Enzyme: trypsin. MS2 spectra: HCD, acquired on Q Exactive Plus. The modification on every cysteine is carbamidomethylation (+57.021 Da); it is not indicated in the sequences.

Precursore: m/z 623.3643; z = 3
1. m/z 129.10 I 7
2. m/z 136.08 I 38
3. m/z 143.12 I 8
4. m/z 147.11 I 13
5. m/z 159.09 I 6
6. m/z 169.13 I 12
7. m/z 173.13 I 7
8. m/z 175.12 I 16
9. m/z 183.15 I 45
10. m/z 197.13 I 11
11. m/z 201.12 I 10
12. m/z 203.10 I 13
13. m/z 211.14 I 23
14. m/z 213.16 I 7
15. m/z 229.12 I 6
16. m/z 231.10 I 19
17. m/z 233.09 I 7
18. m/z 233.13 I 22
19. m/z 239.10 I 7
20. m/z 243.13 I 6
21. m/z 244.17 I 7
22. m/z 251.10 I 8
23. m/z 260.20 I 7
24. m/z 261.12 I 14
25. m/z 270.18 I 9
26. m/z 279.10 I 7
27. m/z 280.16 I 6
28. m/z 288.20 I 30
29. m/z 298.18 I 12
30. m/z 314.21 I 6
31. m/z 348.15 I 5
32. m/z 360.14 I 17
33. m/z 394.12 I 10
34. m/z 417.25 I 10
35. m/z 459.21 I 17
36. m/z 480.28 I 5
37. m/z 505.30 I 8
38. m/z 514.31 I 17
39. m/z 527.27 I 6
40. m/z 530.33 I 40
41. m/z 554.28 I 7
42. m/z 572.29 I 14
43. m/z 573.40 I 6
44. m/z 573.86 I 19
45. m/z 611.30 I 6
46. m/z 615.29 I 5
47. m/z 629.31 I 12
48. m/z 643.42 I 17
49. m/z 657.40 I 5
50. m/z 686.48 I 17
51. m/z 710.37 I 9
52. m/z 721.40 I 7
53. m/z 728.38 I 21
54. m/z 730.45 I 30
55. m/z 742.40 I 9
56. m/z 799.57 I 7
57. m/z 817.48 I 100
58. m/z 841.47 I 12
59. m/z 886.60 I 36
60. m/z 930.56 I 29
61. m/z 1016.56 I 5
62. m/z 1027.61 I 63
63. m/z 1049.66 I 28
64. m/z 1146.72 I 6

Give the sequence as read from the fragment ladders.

Precursor m/z = 623.3643, charge = 3+, neutral mass = 1867.071 Da.

y ladder, read from the C-terminal end, beginning with water plus a proton (19.018):
y1 175.12: +156.10 = R
y2 288.20: +113.08 = L/I
y3 417.25: +129.05 = E
y4 530.33: +113.08 = L/I
y5 643.42: +113.09 = L/I
y6 730.45: +87.03 = S
y7 817.48: +87.03 = S
y8 930.56: +113.08 = L/I
y9 1027.61: +97.05 = P
Mass difference, last y ion to MH+: 840.47 = residues not identified by this step

b ladder, read from the N-terminal end, beginning with a proton (1.007):
b2 231.10: +230.09 = maybe E + T, or M + V; order not shown
b3 360.14: +129.04 = E
b4 459.21: +99.07 = V
b5 572.29: +113.08 = L/I
b? 728.38: +156.09 = maybe R, or G + V; order not shown
b? 841.47: +113.09 = L/I

Sequence with mass gaps: [230.09]EVL[156.09]LPLSSLLELR. Mass does not tell L from I, so L stands for either.

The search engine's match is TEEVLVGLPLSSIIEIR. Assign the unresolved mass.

230.09 Da is TE, whose residues add up to 230.090.
156.09 Da is VG, whose residues add up to 156.090.
Whole peptide: calculated 1867.067 Da, measured 1867.071.

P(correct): 0.98
Explained peaks:
175.12 → y1 +R
288.20 → y2 +I
417.25 → y3 +E
530.33 → y4 +I
643.42 → y5 +I
730.45 → y6 +S
817.48 → y7 +S
930.56 → y8 +L
1027.61 → y9 +P
514.31 → y9^2+
231.10 → b2 +TE
360.14 → b3 +E
459.21 → b4 +V
572.29 → b5 +L
728.38 → b7 +VG
841.47 → b8 +L
505.30 → y9-H2O^2+
554.28 → b5-H2O
710.37 → b7-H2O
203.10 → a2
173.13 → int. LS-CO
183.15 → int. LP-CO
201.12 → int. LS
211.14 → int. LP
213.16 → int. VL
229.12 → int. EV
243.13 → int. IE
270.18 → int. LVG
280.16 → int. PLS-H2O
298.18 → int. PLS
314.21 → int. SII
Likely interfering peptide: VPYSIISLLLK (2+, m/z 623.39): y1 147.11, b2 197.13, y2 260.20, y5 573.40, y6 686.48, y7 799.57, y8 886.60, y9 1049.66